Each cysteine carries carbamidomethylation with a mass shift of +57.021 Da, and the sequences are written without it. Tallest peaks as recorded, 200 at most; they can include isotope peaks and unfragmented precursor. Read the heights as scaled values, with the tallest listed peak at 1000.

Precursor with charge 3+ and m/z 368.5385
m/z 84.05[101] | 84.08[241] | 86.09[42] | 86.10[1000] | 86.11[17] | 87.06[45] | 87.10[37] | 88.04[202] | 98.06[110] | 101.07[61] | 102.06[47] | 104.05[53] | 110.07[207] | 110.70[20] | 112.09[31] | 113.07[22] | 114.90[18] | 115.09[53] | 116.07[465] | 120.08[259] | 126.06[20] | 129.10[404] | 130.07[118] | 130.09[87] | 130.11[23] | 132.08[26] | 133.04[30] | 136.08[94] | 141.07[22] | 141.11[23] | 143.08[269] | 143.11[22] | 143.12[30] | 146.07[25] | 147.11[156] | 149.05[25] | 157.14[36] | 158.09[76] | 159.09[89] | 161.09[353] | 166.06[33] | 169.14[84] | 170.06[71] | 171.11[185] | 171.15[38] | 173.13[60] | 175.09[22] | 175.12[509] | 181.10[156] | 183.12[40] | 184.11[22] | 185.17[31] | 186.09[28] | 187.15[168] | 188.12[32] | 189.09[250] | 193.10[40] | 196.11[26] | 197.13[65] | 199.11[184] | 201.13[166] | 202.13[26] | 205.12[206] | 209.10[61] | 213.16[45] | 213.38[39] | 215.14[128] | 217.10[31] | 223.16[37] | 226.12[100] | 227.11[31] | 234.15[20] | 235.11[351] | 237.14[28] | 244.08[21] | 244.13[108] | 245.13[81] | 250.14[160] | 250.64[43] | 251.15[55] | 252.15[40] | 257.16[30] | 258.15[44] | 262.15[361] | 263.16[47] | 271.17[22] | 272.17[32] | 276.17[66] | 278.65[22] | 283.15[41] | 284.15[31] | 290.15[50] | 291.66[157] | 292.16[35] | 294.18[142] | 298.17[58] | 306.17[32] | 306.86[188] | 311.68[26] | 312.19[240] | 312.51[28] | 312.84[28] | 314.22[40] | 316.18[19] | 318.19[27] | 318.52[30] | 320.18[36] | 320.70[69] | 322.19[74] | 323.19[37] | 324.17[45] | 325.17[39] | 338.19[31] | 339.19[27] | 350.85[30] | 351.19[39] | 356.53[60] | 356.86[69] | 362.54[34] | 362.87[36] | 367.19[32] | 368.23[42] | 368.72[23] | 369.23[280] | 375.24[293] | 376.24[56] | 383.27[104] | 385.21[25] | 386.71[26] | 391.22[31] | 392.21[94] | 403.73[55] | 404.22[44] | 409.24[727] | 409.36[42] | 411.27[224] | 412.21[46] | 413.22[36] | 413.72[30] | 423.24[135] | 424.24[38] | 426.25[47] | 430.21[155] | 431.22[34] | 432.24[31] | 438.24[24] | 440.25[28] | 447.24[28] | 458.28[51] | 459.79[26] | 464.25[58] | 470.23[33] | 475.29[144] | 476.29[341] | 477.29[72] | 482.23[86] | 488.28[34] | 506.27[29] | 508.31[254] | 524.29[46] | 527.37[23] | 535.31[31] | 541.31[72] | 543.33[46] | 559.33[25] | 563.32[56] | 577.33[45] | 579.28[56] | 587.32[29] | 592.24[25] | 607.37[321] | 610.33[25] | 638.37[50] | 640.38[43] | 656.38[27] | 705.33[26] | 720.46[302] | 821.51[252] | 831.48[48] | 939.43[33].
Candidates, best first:
- DKWPTTLSR (98%)
PTMs: none
Formula: C49H78N14O15
Monoisotopic mass: 1102.5771 Da
Precursor mass error: +15.0 ppm
Backbone bonds with an ion: 7 of 8
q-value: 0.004
Protein's organism: Homo sapiens
Neutral mass: 1102.594 Da
Termini: one end was not made by the enzyme
Ion assignments: 84.08 is K-NH3 immonium, 86.10 is L/I immonium, 87.10 is L/I immonium 13C, 88.04 is a1, 112.09 is R-NH3 immonium, 158.09 is y1-NH3, 159.09 is W immonium, 175.12 is y1, 188.12 is y3^2, 226.12 is b2-H2O, 244.13 is b2, 262.15 is y2, 263.16 is y2 13C, 362.54 is precursor-H2O^3, 362.87 is precursor-H2O^3 13C, 375.24 is y3, 376.24 is y3 13C, 430.21 is b3, 431.22 is b3 13C, 458.28 is y4-H2O, 476.29 is y4, 477.29 is y4 13C, 559.33 is y5-H2O, 577.33 is y5, 656.38 is y6-H2O

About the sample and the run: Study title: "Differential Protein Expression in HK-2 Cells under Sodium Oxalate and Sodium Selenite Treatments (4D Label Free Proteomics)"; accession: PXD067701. The material is from Homo sapiens. The sample: strain: HK-2; material: cells. Digestion: trypsin. The instrument in this experiment was Q Exactive; ions were fragmented by HCD.